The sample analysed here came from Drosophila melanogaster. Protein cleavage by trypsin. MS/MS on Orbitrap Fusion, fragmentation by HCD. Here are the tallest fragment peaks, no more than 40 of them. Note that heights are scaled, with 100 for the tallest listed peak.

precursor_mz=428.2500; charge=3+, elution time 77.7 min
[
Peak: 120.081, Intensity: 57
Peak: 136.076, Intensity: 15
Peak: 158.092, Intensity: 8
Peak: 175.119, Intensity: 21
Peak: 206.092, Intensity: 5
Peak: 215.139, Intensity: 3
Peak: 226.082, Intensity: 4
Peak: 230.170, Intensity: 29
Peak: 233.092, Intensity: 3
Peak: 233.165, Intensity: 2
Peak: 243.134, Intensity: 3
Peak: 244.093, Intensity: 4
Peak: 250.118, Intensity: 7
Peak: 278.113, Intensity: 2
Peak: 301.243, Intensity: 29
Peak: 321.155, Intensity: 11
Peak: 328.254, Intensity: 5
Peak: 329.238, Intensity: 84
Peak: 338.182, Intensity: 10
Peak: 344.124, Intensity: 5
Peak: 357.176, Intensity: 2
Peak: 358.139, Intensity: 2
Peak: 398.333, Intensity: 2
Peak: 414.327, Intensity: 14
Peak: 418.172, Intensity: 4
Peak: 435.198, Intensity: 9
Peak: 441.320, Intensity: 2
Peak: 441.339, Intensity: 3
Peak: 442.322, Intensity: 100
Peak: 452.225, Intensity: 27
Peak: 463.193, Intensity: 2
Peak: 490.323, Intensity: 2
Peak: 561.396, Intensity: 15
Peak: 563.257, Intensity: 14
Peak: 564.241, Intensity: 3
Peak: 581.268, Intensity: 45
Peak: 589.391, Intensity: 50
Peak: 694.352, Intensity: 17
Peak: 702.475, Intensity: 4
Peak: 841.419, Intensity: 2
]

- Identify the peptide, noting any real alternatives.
  - [TMT6plex]-VIFLENYR (secure)

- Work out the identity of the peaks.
  442.322 = b2, 329.238 = b1, 120.081 = imm F, 589.391 = b3, 581.268 = y4, 230.170 = intact tag, 301.243 = a1, 452.225 = y3, 175.119 = y1, 694.352 = y5, 136.076 = imm Y, 561.396 = a3, 414.327 = a2, 563.257 = y4-H2O, 321.155 = y2-NH3, 338.182 = y2, 435.198 = y3-NH3, 158.092 = y1-NH3, 250.118 = int(NY-CO), 244.093 = int(EN), 702.475 = b4, 226.082 = int(EN-H2O), 564.241 = y4-NH3, 215.139 = int(LE-CO), 243.134 = int(LE), 278.113 = int(NY), 357.176 = int(LEN), 841.419 = y6

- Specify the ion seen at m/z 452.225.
  The peak at m/z 452.225 is the ion y3, which here means the last 3 residues (NYR), charge 1+.

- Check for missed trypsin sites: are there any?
  Missed cleavages: none.

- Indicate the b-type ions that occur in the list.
  b1, b2, b3 and b4.

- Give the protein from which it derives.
  Glycogen phosphorylase (Glyp, Q9XTL9), residues 643 to 650; number of other genes with the same peptide: 1.